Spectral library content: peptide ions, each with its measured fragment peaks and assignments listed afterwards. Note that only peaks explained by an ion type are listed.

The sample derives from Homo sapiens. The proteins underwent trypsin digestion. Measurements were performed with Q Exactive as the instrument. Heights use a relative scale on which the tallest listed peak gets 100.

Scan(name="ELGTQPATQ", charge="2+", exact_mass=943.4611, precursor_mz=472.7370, masses=[101.071,102.055,129.066,130.050,131.082,141.066,141.102,147.076,159.076,169.097,173.092,215.139,225.123,230.113,231.096,243.134,248.124,252.134,269.124,270.145,282.146,287.134,301.150,383.191,398.203,400.221,416.215,511.251,526.261,529.259], heights=[17,10,7,59,18,17,8,100,14,18,4,41,21,25,10,9,71,8,11,20,4,7,8,19,36,6,35,12,7,9], label=["imm. Q","a1","y1-H2O","y1-NH3","int(GT-CO)","int(GT-H2O)","int(PA-CO)","y1","int(GT)","int(PA)","int(AT)","a2","b2-H2O","y2-H2O","y2-NH3","b2","y2","int(PAT-H2O)","int(GTQ-H2O)","int(PAT)","b3-H2O","int(GTQ)","y3-H2O","b4-H2O","y4-H2O","int(LGTQ)","y4","b5-H2O","y5-H2O","b5"])
Confidence: very high, 98%